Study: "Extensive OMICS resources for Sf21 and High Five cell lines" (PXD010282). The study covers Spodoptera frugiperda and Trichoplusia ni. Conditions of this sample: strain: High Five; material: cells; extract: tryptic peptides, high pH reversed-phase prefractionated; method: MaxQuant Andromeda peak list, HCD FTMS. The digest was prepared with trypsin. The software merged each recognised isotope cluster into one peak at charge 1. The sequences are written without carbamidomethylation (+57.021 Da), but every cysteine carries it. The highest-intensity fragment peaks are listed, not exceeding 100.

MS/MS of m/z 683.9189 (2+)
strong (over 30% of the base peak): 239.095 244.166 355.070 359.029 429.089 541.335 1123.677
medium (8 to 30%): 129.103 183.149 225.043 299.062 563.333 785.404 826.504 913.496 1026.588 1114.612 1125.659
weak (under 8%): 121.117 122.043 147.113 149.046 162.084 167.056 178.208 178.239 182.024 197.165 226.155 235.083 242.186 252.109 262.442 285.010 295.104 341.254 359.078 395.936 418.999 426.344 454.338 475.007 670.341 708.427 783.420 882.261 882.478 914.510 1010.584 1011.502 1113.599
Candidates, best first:
* KIVIKEDPSLPK: firm
Chemical formula: C63H111N15O18; Monoisotopic mass: 1365.8232 Da; Error: +0.1 ppm; Explained intensity: 41%; Bonds covered: 8 of 11; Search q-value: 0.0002; Precursor neutral mass: 1365.823 Da
Fragment annotation: 129.103 (y1-H2O); 147.113 (y1); 226.155 (y2-H2O); 242.186 (b2); 244.166 (y2); 341.254 (b3); 426.344 (a4); 454.338 (b4); 541.335 (y5); 563.333 (y10++); 785.404 (y7); 826.504 (b7); 913.496 (y8); 1010.584 (b9); 1026.588 (y9); 1123.677 (b10); 1125.659 (y10)